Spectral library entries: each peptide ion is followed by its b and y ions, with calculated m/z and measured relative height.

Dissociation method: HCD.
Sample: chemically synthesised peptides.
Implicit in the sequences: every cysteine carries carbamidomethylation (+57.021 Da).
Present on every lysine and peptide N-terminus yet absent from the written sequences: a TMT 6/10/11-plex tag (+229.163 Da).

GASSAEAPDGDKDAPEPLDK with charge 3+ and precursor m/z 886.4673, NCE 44
    peak 287.1917 / 39 <b1>
    peak 358.2288 / 34 <b2>
    peak 376.2757 / 100 <y1>
    peak 445.2608 / 33 <b3>
    peak 491.3027 / 24 <y2>
    peak 532.2928 / 52 <b4>
    peak 603.3300 / 46 <b5>
    peak 604.3867 / 5 <y3>
    peak 701.4395 / 56 <y4>
    peak 732.3726 / 90 <b6>
    peak 735.9321 / 2 <y9++>
    peak 803.4097 / 31 <b7>
    peak 821.9562 / 2 <y11++>
    peak 830.4149 / 11 <b13++>
    peak 900.4624 / 4 <b8>
    peak 927.5349 / 14 <y6>
    peak 998.5720 / 8 <y7>
    peak 1015.4894 / 13 <b9>
    peak 1072.5109 / 1 <b10>
    peak 1113.5989 / 2 <y8>
    peak 1187.5377 / 9 <b11>

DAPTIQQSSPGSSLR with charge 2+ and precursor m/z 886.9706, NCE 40
    peak 175.1190 / 29 <y1>
    peak 288.2030 / 5 <y2>
    peak 345.1971 / 100 <b1>
    peak 375.2350 / 4 <y3>
    peak 416.2343 / 38 <b2>
    peak 462.2671 / 2 <y4>
    peak 513.2870 / 9 <b3>
    peak 519.2885 / 2 <y5>
    peak 614.3347 / 29 <b4>
    peak 616.3413 / 21 <y6>
    peak 703.3734 / 9 <y7>
    peak 727.4188 / 16 <b5>
    peak 790.4053 / 10 <y8>
    peak 855.4774 / 11 <b6>
    peak 918.4639 / 8 <y9>
    peak 983.5359 / 5 <b7>
    peak 1046.5225 / 10 <y10>
    peak 1070.5680 / 3 <b8>
    peak 1157.6000 / 2 <b9>
    peak 1159.6066 / 5 <y11>
    peak 1260.6543 / 4 <y12>
    peak 1357.7070 / 15 <y13>
    peak 1398.7063 / 2 <b12>
    peak 1428.7441 / 18 <y14>

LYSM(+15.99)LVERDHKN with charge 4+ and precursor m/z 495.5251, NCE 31
    peak 133.0608 / 8 <y1>
    peak 314.1924 / 3 <y3++>
    peak 343.2543 / 18 <b1>
    peak 376.2104 / 5 <y7+++>
    peak 413.9051 / 5 <y8+++>
    peak 449.7564 / 6 <y5++>
    peak 490.3187 / 9 <y2>
    peak 497.2605 / 5 <b10+++>
    peak 506.3176 / 33 <b2>
    peak 514.2778 / 53 <y6++>
    peak 563.8120 / 100 <y7++>
    peak 593.3496 / 44 <b3>
    peak 616.3465 / 4 <b11+++>
    peak 620.3540 / 74 <y8++>
    peak 627.3776 / 7 <y3>
    peak 676.8577 / 8 <b9++>
    peak 740.3850 / 35 <b4>
    peak 853.4691 / 12 <b5>

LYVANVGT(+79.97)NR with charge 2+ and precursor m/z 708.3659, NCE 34
    peak 175.1190 / 46 <y1>
    peak 289.1619 / 78 <y2>
    peak 343.2543 / 100 <b1>
    peak 506.3176 / 63 <b2>
    peak 605.3860 / 48 <b3>
    peak 676.4232 / 57 <b4>
    peak 790.4661 / 58 <b5>
    peak 889.5345 / 44 <b6>
    peak 946.5559 / 14 <b7>

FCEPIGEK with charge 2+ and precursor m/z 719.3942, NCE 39
    peak 376.2757 / 76 <y1>
    peak 377.2386 / 100 <b1>
    peak 505.3183 / 20 <y2>
    peak 537.2693 / 88 <b2>
    peak 562.3398 / 90 <y3>
    peak 666.3119 / 77 <b3>
    peak 675.4238 / 19 <y4>
    peak 763.3646 / 41 <b4>
    peak 772.4766 / 79 <y5>
    peak 876.4487 / 15 <b5>
    peak 901.5192 / 6 <y6>
    peak 933.4702 / 10 <b6>
    peak 1061.5498 / 10 <y7>
    peak 1062.5127 / 10 <b7>